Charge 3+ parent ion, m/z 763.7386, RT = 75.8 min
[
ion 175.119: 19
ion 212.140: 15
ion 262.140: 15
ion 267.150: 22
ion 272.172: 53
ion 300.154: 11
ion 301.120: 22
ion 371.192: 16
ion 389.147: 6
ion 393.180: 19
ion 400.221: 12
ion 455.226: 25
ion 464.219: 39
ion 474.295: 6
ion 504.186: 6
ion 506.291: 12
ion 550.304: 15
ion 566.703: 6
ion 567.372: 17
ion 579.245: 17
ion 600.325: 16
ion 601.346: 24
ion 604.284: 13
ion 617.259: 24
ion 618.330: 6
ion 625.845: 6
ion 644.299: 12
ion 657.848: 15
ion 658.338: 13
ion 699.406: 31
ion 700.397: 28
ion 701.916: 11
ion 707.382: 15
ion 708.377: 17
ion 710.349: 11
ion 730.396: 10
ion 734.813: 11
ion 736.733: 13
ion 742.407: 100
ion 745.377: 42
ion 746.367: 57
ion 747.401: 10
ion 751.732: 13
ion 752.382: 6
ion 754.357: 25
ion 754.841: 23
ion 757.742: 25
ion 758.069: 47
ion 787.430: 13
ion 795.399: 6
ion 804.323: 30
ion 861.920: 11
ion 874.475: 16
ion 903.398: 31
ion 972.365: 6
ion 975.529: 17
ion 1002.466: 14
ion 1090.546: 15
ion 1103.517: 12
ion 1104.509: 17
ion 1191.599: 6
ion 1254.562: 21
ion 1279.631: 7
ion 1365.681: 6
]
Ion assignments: {"y1": 175.119, "y5": 601.346, "y6": 700.397, "y7": 787.430, "y8": 874.475, "y9": 975.529, "y10": 1090.546, "y11": 1191.599, "y13": 1365.681, "y16^2+": 861.920, "b5": 567.372, "b9^2+": 506.291, "b11^2+": 600.325, "b12^2+": 657.848, "b13^2+": 708.377, "b15^2+": 795.399, "p-64^3+": 742.407, "p-18^3+": 757.742, "p-17^3+": 758.069}
Peptide matches:
1. RKPGKPM[Oxidation]LSSTDTSSVAQLNR	very strong
Formula: C94H165N31O33S
Monoisotopic mass: 2288.1907 Da
Precursor mass error: +1.4 ppm
Backbone bonds with an ion: 11 of 20
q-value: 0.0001
Residues whose order the peaks leave open: R1-K5, P6-L8, A17-N20

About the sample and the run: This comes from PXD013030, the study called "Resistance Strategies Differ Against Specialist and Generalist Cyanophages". Conditions of this sample: organism: Synechococcus; treatment: cyanophage infection. The proteins had been digested by trypsin. Setup: Q Exactive, HCD.